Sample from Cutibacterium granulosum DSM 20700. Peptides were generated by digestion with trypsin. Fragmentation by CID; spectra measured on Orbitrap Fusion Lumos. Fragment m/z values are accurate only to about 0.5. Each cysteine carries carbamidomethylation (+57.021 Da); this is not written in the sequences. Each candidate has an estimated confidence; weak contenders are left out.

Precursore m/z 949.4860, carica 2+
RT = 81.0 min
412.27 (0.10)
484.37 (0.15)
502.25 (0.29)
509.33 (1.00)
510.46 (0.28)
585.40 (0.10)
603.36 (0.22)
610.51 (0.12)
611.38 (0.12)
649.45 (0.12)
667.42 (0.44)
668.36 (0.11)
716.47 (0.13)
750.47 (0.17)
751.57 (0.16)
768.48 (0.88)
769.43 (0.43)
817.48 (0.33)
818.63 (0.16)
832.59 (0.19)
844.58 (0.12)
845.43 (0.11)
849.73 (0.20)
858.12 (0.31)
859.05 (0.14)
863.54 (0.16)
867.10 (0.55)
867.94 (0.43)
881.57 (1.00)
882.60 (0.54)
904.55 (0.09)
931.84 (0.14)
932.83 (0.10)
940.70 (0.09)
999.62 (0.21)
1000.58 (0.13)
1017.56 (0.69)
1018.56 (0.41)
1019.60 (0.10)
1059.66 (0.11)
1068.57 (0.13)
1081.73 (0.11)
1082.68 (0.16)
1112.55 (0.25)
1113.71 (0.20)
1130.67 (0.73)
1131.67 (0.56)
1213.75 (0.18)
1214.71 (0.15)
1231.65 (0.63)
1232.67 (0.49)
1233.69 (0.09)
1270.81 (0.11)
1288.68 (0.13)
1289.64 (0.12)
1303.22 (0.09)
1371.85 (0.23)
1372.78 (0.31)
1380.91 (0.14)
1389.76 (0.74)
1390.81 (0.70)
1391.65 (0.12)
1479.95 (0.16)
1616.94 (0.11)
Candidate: VVETMEQSLLTGTPFVF - near certain, 99%
Elemental formula: C87H136N18O27S; Backbone bonds with an ion: 8 of 16; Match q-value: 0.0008; Species: Cutibacterium granulosum; Precursor neutral mass: 1896.957 Da; Residues the ladder does not order: V1-Q7, F15-F17
Fragment matches:
| m/z | ion |
|---|---|
| 412.27 | y(3)+ |
| 509.33 | y(4)+ |
| 510.46 | y(4)+ iso1 |
| 610.51 | y(5)+ |
| 649.45 | y(6)-H2O+ |
| 667.42 | y(6)+ |
| 668.36 | y(6)+ iso1 |
| 750.47 | y(7)-H2O+ |
| 768.48 | y(7)+ |
| 769.43 | y(7)+ iso1 |
| 817.48 | b(7)+ |
| 818.63 | b(7)+ iso1 |
| 863.54 | y(8)-H2O+ |
| 881.57 | y(8)+ |
| 882.60 | y(8)+ iso1 |
| 904.55 | b(8)+ |
| 940.70 | precursor-H2O++ |
| 999.62 | b(9)-H2O+ |
| 1017.56 | b(9)+ |
| 1018.56 | b(9)+ iso1 |
| 1081.73 | y(10)+ |
| 1112.55 | b(10)-H2O+ |
| 1113.71 | b(10)-H2O+ iso1 |
| 1130.67 | b(10)+ |
| 1131.67 | b(10)+ iso1 |
| 1213.75 | b(11)-H2O+ |
| 1231.65 | b(11)+ |
| 1232.67 | b(11)+ iso1 |
| 1288.68 | b(12)+ |
| 1289.64 | b(12)+ iso1 |
| 1372.78 | b(13)-NH3+ |
| 1389.76 | b(13)+ |
| 1390.81 | b(13)+ iso1 |
| 1616.94 | b(15)-NH3+ |